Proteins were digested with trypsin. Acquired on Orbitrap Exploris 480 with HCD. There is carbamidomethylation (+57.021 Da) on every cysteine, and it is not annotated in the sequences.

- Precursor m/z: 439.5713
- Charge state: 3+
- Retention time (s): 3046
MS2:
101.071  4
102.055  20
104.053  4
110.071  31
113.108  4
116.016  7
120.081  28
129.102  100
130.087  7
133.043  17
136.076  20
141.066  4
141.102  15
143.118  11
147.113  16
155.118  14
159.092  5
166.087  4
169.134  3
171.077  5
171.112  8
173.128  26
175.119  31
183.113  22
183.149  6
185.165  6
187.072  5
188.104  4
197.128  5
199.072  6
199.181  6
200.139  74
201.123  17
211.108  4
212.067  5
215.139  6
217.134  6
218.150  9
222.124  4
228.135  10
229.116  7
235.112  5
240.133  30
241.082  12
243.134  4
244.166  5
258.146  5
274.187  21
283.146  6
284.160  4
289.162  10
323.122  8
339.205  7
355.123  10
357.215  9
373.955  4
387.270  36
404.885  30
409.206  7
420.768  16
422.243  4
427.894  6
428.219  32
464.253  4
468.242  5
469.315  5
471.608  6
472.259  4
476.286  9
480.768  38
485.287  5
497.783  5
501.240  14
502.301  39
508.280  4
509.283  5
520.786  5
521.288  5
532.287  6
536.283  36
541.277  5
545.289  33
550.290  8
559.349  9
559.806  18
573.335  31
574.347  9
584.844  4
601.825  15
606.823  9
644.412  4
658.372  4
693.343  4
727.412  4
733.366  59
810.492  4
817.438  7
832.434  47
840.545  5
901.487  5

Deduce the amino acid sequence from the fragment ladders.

The precursor appears at m/z 439.5713 with charge 3+; its neutral mass is 1315.692 Da.

y ladder, read from the C-terminal end, beginning with water plus a proton (19.018):
y1 175.119: +156.101 = R
y2 274.187: +99.068 = V
y3 387.270: +113.083 = L/I
y4 502.301: +115.031 = D
y5 573.335: +71.034 = A
y6 733.366: +160.031 = C(+57.02)
y7 832.434: +99.068 = V
Subtract the last y ion from the whole peptide (MH+): 484.27 = unidentified residues

Sequence with mass gaps: [gap 484.27]VCADLVR. Read L as L or I.

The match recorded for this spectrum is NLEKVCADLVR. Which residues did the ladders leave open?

484.27: NLEK, 484.265 by calculation
Total: 1315.692 Da calculated, 1315.692 Da from the precursor.

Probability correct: 99%
Annotation:
- 102.055: imm E
- 133.043: imm C(cam)
- 175.119: y1
- 200.139: a2
- 211.108: b2-NH3
- 228.135: b2
- 274.187: y2
- 284.160: b5-NH3++
- 339.205: internal-EKV-H2O
- 357.215: internal-EKV
- 387.270: y3
- 468.242: b4-NH3
- 472.259: y8-NH3++
- 480.768: y8++
- 502.301: y4
- 536.283: y9-H2O++
- 545.289: y9++
- 573.335: y5
- 733.366: y6
- 832.434: y7